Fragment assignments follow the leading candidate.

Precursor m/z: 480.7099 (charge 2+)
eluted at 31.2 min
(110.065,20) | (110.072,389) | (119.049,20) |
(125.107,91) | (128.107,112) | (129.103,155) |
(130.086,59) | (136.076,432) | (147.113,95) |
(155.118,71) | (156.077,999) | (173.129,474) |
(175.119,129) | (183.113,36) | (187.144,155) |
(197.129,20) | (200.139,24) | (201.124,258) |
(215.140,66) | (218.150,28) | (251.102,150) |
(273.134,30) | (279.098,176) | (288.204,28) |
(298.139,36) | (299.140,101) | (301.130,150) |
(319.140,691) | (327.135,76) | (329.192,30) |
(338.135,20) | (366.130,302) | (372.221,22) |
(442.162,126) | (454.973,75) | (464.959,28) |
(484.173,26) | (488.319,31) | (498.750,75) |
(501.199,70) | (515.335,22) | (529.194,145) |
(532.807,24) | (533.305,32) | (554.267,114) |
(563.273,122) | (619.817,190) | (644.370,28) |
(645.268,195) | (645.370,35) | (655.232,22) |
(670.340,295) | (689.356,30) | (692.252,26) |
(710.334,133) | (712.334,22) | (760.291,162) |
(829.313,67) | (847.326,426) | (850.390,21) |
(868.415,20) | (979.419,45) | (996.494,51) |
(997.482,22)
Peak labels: 156.077 is y(1), 319.140 is y(2), 645.268 is y(4), 760.291 is y(5), 847.326 is y(6), 201.124 is b(2), 301.130 is y(2)-H2O, 829.313 is y(6)-H2O, 183.113 is b(2)-H2O, 298.139 is b(3)-H2O, 173.129 is a(2), 251.102 is int(DY-CO), 279.098 is int(DY), 299.140 is int(YY-CO), 327.135 is int(YY), 366.130 is int(SDY), 442.162 is int(DYY), 529.194 is int(SDYY), 110.072 is Imm-H, 136.076 is Imm-Y
Leading candidate: LSDYYYH (98%)
Chemical formula: C46H57N9O14
Monoisotopic mass: 959.4025 Da
Intensity explained: 66%

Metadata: Species: Homo sapiens. Which fragmentation method? HCD.